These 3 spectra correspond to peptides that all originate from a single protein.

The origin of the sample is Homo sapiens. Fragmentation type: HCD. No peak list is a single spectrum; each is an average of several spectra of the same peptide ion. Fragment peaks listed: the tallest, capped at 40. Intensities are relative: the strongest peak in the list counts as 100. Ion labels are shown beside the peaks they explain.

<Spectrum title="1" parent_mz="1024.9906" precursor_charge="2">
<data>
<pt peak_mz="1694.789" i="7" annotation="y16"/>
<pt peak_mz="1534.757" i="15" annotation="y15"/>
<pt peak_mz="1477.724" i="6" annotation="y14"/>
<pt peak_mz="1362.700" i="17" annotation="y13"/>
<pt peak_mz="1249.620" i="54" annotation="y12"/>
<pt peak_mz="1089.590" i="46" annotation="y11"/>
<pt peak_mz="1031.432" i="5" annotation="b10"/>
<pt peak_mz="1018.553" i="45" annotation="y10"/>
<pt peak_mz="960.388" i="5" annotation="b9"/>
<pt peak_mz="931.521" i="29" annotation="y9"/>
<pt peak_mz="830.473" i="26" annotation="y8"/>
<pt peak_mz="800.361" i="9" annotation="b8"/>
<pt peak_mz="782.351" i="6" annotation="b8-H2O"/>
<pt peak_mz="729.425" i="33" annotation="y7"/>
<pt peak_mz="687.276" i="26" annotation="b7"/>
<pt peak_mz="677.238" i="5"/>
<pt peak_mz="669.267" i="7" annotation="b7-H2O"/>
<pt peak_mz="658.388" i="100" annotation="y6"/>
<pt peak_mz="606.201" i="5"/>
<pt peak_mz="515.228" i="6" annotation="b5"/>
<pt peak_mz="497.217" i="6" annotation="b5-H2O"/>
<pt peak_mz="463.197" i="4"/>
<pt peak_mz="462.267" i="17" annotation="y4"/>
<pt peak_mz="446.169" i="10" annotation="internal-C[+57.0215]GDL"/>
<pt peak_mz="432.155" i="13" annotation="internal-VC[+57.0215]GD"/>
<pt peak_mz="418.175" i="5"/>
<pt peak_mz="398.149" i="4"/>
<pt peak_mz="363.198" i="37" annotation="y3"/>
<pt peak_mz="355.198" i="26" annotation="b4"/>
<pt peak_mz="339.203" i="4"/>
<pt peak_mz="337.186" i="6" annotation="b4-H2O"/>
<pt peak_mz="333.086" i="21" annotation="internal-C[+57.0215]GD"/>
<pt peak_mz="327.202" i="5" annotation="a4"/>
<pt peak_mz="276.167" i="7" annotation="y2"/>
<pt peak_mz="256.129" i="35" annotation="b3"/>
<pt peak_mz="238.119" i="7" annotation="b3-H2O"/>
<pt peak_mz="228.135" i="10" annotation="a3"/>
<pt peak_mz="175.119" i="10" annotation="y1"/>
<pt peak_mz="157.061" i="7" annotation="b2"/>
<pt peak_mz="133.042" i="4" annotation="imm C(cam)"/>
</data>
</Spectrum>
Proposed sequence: [+42.0106]-GGVVC[+57.0215]GDLC[+57.0215]ASTTAPVVSTR
ID confidence: 0.99

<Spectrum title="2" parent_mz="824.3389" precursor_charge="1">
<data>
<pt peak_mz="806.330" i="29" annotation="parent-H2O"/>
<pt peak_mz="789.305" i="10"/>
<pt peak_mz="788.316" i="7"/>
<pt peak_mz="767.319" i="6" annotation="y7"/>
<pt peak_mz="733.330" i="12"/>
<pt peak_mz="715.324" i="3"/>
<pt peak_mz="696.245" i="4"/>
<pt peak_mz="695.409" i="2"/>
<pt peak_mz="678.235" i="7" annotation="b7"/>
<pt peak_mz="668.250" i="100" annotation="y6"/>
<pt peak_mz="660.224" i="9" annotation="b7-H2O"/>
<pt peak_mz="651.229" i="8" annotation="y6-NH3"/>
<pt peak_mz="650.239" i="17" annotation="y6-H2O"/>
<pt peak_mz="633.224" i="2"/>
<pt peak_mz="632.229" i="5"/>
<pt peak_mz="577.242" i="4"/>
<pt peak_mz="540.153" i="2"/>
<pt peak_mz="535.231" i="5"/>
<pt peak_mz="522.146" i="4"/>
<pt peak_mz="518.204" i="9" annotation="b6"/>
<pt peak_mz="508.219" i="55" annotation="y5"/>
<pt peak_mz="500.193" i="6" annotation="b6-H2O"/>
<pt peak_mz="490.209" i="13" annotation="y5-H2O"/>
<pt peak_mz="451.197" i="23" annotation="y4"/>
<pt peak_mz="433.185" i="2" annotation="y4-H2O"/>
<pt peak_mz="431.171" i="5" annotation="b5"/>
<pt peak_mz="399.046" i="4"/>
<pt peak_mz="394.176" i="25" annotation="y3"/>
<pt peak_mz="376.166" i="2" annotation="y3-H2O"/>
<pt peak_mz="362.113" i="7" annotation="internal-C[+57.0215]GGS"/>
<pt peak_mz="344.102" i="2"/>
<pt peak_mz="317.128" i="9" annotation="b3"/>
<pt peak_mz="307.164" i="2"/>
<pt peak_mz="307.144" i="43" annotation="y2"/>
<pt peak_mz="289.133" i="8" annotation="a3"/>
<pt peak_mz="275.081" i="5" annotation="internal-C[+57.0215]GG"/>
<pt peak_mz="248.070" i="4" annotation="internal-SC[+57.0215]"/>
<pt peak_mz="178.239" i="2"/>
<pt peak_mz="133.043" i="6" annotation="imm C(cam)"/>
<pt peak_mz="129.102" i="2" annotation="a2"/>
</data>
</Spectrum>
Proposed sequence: GVC[+57.0215]GGSC[+57.0215]K
ID confidence: 0.99

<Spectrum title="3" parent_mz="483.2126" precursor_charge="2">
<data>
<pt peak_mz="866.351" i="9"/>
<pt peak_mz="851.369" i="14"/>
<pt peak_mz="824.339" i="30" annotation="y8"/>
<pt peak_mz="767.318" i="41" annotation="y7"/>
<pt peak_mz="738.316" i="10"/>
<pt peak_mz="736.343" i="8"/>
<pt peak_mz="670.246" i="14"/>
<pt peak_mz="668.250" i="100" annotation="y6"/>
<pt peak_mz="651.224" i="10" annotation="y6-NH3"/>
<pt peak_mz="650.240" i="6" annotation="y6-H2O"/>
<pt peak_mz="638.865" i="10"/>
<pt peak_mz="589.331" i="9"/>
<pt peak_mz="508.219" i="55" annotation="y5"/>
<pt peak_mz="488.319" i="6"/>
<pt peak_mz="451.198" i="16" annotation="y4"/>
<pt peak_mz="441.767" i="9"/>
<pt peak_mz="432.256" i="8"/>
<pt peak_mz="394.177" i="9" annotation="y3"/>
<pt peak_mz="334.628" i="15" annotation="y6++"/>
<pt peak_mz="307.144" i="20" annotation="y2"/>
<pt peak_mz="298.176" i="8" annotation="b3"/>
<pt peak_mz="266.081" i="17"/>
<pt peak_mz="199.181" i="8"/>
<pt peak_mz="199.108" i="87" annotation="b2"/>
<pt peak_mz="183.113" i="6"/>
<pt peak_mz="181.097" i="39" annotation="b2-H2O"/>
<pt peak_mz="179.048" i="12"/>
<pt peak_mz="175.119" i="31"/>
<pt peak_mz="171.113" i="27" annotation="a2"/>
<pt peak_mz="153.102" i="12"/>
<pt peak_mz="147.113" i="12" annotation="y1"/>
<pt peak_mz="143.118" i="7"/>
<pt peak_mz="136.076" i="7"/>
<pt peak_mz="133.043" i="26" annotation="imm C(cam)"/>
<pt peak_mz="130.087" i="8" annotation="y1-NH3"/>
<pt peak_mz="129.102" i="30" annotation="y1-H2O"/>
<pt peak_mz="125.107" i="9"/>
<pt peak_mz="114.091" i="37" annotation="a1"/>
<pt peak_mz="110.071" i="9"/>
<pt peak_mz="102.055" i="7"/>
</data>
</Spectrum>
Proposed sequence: [+42.0106]-VGVC[+57.0215]GGSC[+57.0215]K
ID confidence: 0.99

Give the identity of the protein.
Keratin, type II cuticular Hb6 (KRT86, O43790).

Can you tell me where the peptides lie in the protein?
GGVVCGDLCASTTAPVVSTR (433-452), VGVCGGSCK (476-484), GVCGGSCK (477-484).

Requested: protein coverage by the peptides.
That is 29 of 486 residues, so 6%.